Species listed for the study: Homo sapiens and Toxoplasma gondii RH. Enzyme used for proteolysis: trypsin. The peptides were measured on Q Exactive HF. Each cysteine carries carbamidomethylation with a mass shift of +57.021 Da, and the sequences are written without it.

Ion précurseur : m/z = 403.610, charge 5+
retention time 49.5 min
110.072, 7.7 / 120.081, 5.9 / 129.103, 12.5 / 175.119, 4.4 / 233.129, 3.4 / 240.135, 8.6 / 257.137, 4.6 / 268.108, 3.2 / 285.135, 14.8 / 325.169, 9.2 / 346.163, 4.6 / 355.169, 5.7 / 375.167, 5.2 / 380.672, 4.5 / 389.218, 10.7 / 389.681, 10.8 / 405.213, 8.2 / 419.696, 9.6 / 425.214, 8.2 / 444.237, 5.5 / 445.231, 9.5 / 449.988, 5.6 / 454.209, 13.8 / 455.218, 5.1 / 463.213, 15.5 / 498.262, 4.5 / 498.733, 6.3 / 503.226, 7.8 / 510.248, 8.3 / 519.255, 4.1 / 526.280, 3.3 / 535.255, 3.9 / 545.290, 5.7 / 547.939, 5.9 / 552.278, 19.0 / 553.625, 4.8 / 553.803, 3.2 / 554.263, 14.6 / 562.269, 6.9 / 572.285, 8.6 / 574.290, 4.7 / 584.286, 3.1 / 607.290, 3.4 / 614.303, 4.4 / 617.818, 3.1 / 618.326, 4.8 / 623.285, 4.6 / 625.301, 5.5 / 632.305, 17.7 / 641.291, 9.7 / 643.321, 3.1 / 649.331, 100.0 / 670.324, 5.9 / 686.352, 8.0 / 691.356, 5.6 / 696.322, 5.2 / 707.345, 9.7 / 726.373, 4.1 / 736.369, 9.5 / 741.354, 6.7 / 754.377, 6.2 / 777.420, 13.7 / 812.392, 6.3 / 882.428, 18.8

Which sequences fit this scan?
AFHSSLHESIQKPYNQK, probability 0.99

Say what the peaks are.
[(649.331, "y5"), (552.278, "y4"), (632.305, "y5-NH3"), (777.420, "y6"), (129.103, "y1-H2O"), (389.218, "y3"), (325.169, "y5^2"), (425.214, "int. HSSL"), (686.352, "y11^2"), (503.226, "int. PYNQ"), (110.072, "H immonium"), (498.733, "b9^2"), (120.081, "F immonium"), (625.301, "b6-H2O"), (375.167, "int. PYN"), (455.218, "b8^2"), (553.625, "y14^3"), (535.255, "y4-NH3"), (643.321, "b6"), (617.818, "y10^2")]

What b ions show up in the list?
b6, b8 and b9.

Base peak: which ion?
The ion at m/z 649.331 is y5, corresponding to the last 5 residues (PYNQK), charge 1+.